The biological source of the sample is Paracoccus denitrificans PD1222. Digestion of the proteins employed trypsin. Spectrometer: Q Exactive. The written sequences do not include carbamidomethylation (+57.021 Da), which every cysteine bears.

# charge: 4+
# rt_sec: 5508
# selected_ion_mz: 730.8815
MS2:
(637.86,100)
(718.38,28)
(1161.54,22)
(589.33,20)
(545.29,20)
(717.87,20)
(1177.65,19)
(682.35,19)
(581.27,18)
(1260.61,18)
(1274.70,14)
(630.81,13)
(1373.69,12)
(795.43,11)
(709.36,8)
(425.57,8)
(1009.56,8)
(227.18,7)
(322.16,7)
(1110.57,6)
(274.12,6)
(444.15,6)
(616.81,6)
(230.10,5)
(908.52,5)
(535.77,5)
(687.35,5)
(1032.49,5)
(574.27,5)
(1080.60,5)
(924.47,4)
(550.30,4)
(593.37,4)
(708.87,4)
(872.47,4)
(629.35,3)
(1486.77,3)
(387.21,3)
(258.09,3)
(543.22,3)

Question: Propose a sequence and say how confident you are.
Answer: LLADHPAPGCEVLICPPATLIHPMAAR
How sure: 0.99

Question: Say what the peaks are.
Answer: 545.29 y5, 682.35 y6, 795.43 y7, 908.52 y8, 1009.56 y9, 1080.60 y10, 1177.65 y11, 589.33 y11^2, 1274.70 y12, 637.86 y12^2, 425.57 y12^3, 717.87 y13^2, 227.18 b2, 550.30 b5, 872.47 b9, 1032.49 b10, 1161.54 b11, 581.27 b11^2, 1260.61 b12, 630.81 b12^2, 1373.69 b13, 687.35 b13^2, 1486.77 b14, 708.87 y13-H2O^2, 709.36 y13-NH3^2, 230.10 int CP-CO, 258.09 int CP, 274.12 int IC, 387.21 int LIC, 444.15 int PGCE, 543.22 int PGCEV, 593.37 int PPATLI

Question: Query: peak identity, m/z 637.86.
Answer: It is y12^2 at m/z 637.86: the last 12 residues (PPATLIHPMAAR), charge 2+.

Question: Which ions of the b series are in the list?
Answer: b2, b5, b9, b10, b11, b12, b13 and b14.

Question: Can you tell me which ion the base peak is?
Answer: The peak at m/z 637.86 is assigned to y12^2, which represents the last 12 residues (PPATLIHPMAAR), charge 2+.